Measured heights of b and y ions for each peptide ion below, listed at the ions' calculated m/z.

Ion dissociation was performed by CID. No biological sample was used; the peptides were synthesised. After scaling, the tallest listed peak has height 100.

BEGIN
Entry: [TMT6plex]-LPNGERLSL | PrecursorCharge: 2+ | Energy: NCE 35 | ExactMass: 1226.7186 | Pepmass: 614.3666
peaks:
219.134: 1 "y2"
343.254: 34 "b1"
440.307: 1 "b2"
443.243: 1 "y8++"
448.761: 16 "b6++"
488.319: 10 "y4"
505.303: 3 "b7++"
548.819: 11 "b8++"
554.350: 5 "b3"
674.383: 2 "y6"
740.414: 12 "b5"
788.426: 2 "y7"
885.479: 100 "y8"
END

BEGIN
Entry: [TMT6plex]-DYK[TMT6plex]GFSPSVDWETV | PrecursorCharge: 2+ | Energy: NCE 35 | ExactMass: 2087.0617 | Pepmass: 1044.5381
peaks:
345.197: 4 "b1"
670.866: 7 "b8++"
720.400: 5 "b9++"
777.914: 100 "b10++"
865.518: 4 "b3"
870.953: 16 "b11++"
922.540: 3 "b4"
932.436: 5 "y8"
935.475: 54 "b12++"
985.999: 18 "b13++"
1019.468: 1 "y9"
1069.608: 7 "b5"
1156.640: 12 "b6"
1340.725: 2 "b8"
1439.793: 3 "b9"
1554.820: 4 "b10"
1743.879: 3 "y13"
END

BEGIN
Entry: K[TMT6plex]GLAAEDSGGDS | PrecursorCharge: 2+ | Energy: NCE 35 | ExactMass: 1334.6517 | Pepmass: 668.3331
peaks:
335.120: 3 "y4"
415.287: 2 "b2"
422.152: 7 "y5"
457.761: 2 "b7++"
501.277: 9 "b8++"
528.371: 8 "b3"
529.788: 9 "b9++"
537.179: 8 "y6"
558.298: 15 "b10++"
599.408: 17 "b4"
615.812: 100 "b11++"
737.258: 7 "y8"
799.488: 23 "b6"
808.296: 4 "y9"
914.514: 19 "b7"
921.380: 1 "y10"
1001.547: 9 "b8"
1058.568: 2 "b9"
END

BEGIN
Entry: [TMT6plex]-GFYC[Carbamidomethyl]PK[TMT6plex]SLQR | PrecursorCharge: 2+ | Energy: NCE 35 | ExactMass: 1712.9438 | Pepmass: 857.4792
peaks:
287.192: 20 "b1"
303.178: 3 "y2"
416.262: 6 "y3"
434.260: 39 "b2"
479.306: 10 "y6++"
503.294: 20 "y4"
559.321: 10 "y7++"
597.323: 40 "b3"
606.336: 11 "b6++"
640.853: 11 "y8++"
649.852: 17 "b7++"
706.394: 24 "b8++"
714.387: 29 "y9++"
757.354: 63 "b4"
770.423: 53 "b9++"
860.552: 1 "y5"
957.604: 100 "y6"
1117.635: 60 "y7"
1211.665: 19 "b6"
1280.698: 54 "y8"
1298.697: 7 "b7"
1411.781: 11 "b8"
1427.767: 19 "y9"
1539.839: 76 "b9"
END

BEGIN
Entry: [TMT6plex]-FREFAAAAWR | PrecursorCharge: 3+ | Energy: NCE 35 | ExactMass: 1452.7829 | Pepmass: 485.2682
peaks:
175.119: 13 "y1"
252.140: 2 "y4++"
267.173: 16 "b2++"
287.658: 1 "y5++"
323.177: 2 "y6++"
331.695: 19 "b3++"
361.198: 8 "y2"
377.239: 4 "b1"
396.711: 6 "y7++"
405.229: 10 "b4++"
432.235: 25 "y3"
440.748: 12 "b5++"
503.272: 29 "y4"
511.785: 39 "b7++"
533.340: 9 "b2"
539.283: 2 "y9++"
547.303: 100 "b8++"
574.310: 39 "y5"
640.343: 41 "b9++"
645.347: 47 "y6"
662.382: 2 "b3"
792.415: 29 "y7"
880.488: 1 "b5"
921.458: 4 "y8"
1022.562: 2 "b7"
1093.599: 13 "b8"
END